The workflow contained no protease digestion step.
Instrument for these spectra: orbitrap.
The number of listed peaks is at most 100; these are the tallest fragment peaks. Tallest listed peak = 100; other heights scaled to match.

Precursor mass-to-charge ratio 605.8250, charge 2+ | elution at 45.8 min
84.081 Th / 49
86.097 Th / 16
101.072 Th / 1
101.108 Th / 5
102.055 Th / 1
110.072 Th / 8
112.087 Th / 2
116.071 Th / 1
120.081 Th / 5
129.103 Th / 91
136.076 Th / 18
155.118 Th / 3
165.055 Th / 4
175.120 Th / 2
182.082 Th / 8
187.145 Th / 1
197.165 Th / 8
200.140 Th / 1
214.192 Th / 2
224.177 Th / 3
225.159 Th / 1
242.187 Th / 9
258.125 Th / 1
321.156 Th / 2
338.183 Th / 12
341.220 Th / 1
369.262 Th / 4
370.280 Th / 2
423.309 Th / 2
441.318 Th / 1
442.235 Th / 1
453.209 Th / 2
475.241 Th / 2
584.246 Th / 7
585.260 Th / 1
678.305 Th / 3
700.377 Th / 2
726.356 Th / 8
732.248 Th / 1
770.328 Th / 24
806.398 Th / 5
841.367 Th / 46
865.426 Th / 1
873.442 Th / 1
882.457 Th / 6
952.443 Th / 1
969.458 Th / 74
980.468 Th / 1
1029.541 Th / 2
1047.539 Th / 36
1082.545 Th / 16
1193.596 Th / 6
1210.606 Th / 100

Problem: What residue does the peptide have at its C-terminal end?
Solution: Tyrosine (Y)

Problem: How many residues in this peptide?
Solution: The peptide is 9 residues long.

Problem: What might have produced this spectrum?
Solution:
#1 KIKAWMDRY | 0.99

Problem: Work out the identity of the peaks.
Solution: 969.458 y7 | 84.081 immonium K-NH3 | 841.367 y6 | 770.328 y5 | 136.076 immonium Y | 86.097 immonium L/I | 1082.545 y8 | 338.183 y2 | 242.187 b2 | 182.082 y1 | 584.246 y4 | 101.108 a1 | 224.177 b2-H2O | 370.280 b3 | 321.156 y2-NH3 | 423.309 b4-H2O | 214.192 a2 | 112.087 immonium R-NH3 | 453.209 y3 | 952.443 y7-NH3 | 200.140 internal KA | 441.318 b4 | 225.159 b2-NH3 | 258.125 internal AW

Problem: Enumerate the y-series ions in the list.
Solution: y1, y2, y3, y4, y5, y6, y7 and y8.

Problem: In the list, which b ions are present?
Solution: b2, b3 and b4.

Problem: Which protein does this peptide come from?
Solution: Inactive histone-lysine N-methyltransferase 2E (KMT2E, Q8IZD2), residues 276 to 284.

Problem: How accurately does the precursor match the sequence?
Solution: +2.1 ppm, based on a calculated m/z of 605.8237.